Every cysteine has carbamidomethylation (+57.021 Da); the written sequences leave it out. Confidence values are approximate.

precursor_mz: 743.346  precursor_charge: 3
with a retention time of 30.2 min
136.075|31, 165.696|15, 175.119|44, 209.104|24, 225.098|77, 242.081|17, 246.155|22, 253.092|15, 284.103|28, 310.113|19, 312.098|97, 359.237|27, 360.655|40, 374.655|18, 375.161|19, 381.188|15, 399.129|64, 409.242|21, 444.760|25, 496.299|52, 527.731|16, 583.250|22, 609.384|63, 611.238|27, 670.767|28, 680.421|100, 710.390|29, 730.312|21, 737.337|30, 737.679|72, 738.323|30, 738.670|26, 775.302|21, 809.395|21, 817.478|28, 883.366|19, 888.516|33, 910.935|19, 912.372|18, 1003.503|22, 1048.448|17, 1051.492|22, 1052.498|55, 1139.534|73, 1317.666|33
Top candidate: HSGVS[Formyl]DHYAENDAHALHLAR
ID confidence: 70%
Not ruled out: HS[Formyl]GVSDHYAENDAHALHLAR [10%]
Too few site-determining ions to place the modification firmly.
Protein's organism: Legionella pneumophila
Neutral mass: 2227.016 Da
Peak labels under the best match:
136.075  immonium Y
175.119  y1
209.104  internal AH
225.098  b2
246.155  y2
253.092  internal DH
359.237  y3
374.655  b7(2+)
381.188  b4
409.242  y7(2+)
444.760  y8(2+)
496.299  y4
583.250  a6
609.384  y5
611.238  b6
670.767  b12(2+)
680.421  y6
737.337  parent-H2O(3+)
737.679  parent-NH3(3+)
809.395  y14(2+)
817.478  y7
888.516  y8
1317.666  y12

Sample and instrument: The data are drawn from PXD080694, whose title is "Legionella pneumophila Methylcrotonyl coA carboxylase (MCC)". Species in the dataset: Legionella pneumophila subsp. pneumophila and Legionella pneumophila subsp. pneumophila str. Philadelphia 1. The sample: strain: Philadelphia 1 (ATCC 33152); extract: StrepXT affinity purification, SDS-PAGE gel band. The digesting enzyme was trypsin. The instrument in this experiment was Orbitrap Exploris 240.